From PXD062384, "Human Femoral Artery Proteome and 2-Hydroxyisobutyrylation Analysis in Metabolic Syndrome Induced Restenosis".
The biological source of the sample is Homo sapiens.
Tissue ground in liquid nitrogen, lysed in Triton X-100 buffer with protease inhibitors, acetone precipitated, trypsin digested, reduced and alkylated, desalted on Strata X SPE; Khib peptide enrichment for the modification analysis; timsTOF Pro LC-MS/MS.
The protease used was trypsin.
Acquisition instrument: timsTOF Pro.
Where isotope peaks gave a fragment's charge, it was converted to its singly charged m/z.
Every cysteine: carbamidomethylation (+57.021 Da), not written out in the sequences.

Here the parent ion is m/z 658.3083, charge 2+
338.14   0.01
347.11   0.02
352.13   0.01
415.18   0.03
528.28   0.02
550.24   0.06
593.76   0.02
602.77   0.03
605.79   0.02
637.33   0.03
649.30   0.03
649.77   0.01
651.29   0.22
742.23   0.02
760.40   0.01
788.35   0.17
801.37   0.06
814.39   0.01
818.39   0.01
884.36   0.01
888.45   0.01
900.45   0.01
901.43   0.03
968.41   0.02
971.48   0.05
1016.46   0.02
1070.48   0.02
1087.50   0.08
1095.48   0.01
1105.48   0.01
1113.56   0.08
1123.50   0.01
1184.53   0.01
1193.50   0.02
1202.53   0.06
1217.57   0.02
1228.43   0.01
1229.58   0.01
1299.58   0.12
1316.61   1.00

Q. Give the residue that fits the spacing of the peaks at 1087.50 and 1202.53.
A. The spacing comes out at 115.03. That corresponds to aspartate (D), residue mass 115.03.

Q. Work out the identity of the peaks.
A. 550.24 [y4], 651.29 [y5], 788.35 [y6], 901.43 [y7], 1016.46 [y8], 1087.50 [y9], 1202.53 [y10], 415.18 [b4], 528.28 [b5], 1070.48 [y9-NH3], 1184.53 [y10-H2O], 1123.50 [b10-H2O], 649.30 [parent-H2O^2]

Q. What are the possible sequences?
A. LDADIHTNTCR
Posterior probability: 99%

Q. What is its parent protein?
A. Selenocysteine-specific elongation factor (EEFSEC, P57772), residues 433 to 443.

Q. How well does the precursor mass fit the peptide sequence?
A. Expected m/z 658.3066; deviation +2.6 ppm.

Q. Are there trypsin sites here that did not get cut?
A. None present.

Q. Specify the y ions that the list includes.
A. y4, y5, y6, y7, y8, y9 and y10.